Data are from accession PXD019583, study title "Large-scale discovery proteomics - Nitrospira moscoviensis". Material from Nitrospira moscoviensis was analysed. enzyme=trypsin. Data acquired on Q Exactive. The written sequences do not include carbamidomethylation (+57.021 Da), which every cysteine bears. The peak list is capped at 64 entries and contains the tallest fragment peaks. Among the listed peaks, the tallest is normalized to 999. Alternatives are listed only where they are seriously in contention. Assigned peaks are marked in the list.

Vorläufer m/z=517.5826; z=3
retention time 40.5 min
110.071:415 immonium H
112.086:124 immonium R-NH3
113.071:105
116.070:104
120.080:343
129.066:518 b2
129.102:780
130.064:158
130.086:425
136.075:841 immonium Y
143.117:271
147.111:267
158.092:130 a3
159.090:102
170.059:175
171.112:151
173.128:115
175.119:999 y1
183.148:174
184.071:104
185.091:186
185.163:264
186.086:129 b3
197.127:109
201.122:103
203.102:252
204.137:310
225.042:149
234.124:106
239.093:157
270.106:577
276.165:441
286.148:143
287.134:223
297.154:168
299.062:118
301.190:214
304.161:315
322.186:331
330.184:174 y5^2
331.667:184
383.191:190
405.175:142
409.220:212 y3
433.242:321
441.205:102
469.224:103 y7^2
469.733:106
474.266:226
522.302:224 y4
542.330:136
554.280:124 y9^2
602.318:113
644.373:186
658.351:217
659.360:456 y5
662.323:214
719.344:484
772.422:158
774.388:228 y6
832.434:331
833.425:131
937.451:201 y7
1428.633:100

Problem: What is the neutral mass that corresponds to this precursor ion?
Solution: Neutral mass = 3 × (m/z − 1.00728) = 1549.726 Da.

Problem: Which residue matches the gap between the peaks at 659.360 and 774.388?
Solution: It works out to 115.028, which fits aspartate (D) (residue mass 115.027).

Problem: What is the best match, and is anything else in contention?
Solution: AGGSGNGLYDHLYAR
ID confidence: 99%

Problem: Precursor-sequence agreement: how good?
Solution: Calculation gives m/z 517.5831, hence an error of -0.9 ppm.

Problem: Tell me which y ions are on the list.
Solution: y1, y3, y4, y5, y6, y7 and y9.